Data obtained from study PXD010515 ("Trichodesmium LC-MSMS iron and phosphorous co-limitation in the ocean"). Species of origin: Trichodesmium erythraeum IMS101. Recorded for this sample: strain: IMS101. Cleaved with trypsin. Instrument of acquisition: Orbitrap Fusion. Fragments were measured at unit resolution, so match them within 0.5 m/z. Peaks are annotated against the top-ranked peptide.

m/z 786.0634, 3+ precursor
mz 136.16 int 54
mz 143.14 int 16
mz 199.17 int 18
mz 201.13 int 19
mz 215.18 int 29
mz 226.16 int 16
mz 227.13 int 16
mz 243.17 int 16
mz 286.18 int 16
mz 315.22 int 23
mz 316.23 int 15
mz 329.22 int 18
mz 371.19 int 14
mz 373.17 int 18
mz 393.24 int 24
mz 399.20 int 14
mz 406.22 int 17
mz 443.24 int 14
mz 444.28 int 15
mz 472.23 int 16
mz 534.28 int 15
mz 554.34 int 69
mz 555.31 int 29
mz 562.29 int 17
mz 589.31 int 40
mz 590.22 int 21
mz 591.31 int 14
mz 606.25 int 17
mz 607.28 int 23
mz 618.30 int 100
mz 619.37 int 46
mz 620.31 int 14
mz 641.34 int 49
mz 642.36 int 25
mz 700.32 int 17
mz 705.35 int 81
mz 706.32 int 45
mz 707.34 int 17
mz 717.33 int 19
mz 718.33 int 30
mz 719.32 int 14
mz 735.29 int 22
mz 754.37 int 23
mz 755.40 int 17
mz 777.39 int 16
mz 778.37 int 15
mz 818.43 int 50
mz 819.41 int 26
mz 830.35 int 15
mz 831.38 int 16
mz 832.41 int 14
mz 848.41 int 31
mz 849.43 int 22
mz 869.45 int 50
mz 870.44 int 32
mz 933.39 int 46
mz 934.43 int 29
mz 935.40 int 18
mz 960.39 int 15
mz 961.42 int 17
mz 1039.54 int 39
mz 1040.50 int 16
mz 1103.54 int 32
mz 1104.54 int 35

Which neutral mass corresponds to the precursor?
Evaluating 3 × (m/z − 1.00728) gives 2355.168 Da.

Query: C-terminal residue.
K, that is, lysine.

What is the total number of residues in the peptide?
It contains 20 residues.

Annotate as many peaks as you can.
136.16  immonium Y
215.18  a2
243.17  b2
393.24  y3
444.28  b4
607.28  b5
618.30  y5
619.37  y5 iso1
705.35  y6
706.32  y6 iso1
717.33  b6-H2O
718.33  b6-NH3
719.32  b6-NH3 iso1
735.29  b6
818.43  y7
819.41  y7 iso1
830.35  b7-H2O
831.38  b7-NH3
848.41  b7
933.39  y8
934.43  y8 iso1
960.39  b8-NH3
1103.54  y10

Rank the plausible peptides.
EISNYQLEYLGIDISPQM[+15.9949]VK (confident, 99%)

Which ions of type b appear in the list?
b2, b4, b5, b6 and b7.

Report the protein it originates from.
Methyltransferase type 12 (Tery_1776, Q114N9), residues 83 to 102.